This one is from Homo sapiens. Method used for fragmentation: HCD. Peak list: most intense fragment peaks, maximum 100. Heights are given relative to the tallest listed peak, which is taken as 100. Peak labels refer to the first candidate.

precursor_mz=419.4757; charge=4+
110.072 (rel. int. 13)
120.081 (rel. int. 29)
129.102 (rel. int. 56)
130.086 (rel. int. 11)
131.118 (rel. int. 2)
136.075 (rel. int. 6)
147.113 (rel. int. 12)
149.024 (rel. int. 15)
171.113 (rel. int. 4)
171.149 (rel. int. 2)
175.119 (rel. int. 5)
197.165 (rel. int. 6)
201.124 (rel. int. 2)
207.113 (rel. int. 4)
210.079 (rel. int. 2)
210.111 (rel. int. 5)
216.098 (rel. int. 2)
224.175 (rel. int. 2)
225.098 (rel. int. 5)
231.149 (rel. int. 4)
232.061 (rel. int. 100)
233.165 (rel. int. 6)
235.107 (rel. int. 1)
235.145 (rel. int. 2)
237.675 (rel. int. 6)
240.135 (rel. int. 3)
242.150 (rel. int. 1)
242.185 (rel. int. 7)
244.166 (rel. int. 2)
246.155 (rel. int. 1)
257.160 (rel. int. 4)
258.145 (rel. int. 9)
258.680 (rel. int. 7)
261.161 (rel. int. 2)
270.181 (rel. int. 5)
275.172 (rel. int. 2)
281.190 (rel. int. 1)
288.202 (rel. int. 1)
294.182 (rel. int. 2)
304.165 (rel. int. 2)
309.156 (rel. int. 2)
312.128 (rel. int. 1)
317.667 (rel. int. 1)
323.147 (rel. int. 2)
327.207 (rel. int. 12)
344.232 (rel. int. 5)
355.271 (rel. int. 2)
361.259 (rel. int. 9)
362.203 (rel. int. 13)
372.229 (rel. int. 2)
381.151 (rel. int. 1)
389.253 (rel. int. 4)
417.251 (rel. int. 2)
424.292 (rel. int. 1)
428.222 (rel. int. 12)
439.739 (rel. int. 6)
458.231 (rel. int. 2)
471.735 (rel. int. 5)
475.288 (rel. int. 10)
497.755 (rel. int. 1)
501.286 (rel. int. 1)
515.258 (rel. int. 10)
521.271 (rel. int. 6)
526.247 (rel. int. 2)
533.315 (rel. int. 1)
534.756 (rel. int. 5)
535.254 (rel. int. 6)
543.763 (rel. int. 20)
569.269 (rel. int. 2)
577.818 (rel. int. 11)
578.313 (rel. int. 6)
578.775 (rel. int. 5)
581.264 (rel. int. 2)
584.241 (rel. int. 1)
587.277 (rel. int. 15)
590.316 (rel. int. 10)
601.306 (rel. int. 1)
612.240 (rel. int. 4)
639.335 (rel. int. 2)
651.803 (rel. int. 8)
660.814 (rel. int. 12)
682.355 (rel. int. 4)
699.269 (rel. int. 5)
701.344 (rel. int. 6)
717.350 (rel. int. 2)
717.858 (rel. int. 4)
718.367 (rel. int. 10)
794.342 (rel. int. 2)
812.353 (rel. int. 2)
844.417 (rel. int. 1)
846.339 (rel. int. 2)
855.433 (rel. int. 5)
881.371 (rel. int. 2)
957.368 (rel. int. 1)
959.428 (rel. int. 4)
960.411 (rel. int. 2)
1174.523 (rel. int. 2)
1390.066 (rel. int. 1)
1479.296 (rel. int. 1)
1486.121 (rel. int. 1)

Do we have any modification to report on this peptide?
None.

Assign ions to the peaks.
- 147.113: y1 +K
- 275.172: y2 +Q
- 362.203: y3 +S
- 475.288: y4 +L
- 590.316: y5 +D
- 718.367: y6 +Q
- 855.433: y7 +H
- 428.222: y7(2+)
- 471.735: y8(2+) +S
- 543.763: y10(2+) +GS
- 587.277: y11(2+) +S
- 660.814: y12(2+) +F
- 717.350: y13(2+) +I
- 521.271: y14(3+) +K
- 242.185: b2 +IK
- 355.271: b3 +I
- 129.102: y1-18
- 130.086: y1-17
- 257.160: y2-18
- 258.145: y2-17
- 701.344: y6-17
- 534.756: y10-18(2+)
- 535.254: y10-17(2+)
- 651.803: y12-18(2+)
- 224.175: b2-18
- 312.128: int SSH
- 381.151: int HQD
- 389.253: int KIF
- 110.072: imm(H)
- 120.081: imm(F)

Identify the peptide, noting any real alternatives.
IKIFSGSSHQDLSQK
Confidence in the match: 0.99
Other contenders: none

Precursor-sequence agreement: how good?
theoretical_mz=419.4757; error=0.0 ppm.

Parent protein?
Ribose-phosphate pyrophosphokinase 1 (PRPS1, P60891), residues 4 to 18 (shared; other genes: 1).